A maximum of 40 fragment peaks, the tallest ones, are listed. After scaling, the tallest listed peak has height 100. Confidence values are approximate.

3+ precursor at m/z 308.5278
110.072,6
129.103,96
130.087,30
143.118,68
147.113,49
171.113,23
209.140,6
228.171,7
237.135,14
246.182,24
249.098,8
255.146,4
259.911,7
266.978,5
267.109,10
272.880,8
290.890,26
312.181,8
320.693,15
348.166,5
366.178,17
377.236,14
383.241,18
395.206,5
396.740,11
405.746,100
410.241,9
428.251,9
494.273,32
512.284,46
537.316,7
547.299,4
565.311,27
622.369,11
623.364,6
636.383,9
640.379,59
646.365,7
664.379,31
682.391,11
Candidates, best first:
- LGLKEHVK (99%)
Formula: C42H74N12O11; Bonds covered: 7 of 7; Protein match: Nuclear receptor-interacting protein 3 (NRIP3, Q9NQ35); Residues: 140-147
Matched peaks: 110.072 imm. H | 129.103 y1-H2O | 130.087 y1-NH3 | 143.118 a2 | 147.113 y1 | 171.113 b2 | 209.140 internal-HV-CO | 228.171 y2-H2O | 237.135 internal-HV | 246.182 y2 | 249.098 internal-EH-H2O | 267.109 internal-EH | 312.181 y5-NH3 2+ | 320.693 y5 2+ | 348.166 internal-EHV-H2O | 366.178 internal-EHV | 377.236 y6 2+ | 383.241 y3 | 395.206 internal-KEH | 396.740 y7-H2O 2+ | 405.746 y7 2+ | 428.251 internal-GLKE | 494.273 y4-H2O | 512.284 y4 | 622.369 y5-H2O | 640.379 y5

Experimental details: In terms of species, the sample is from Homo sapiens. Enzyme used for proteolysis: trypsin. Fragment ions were generated by HCD.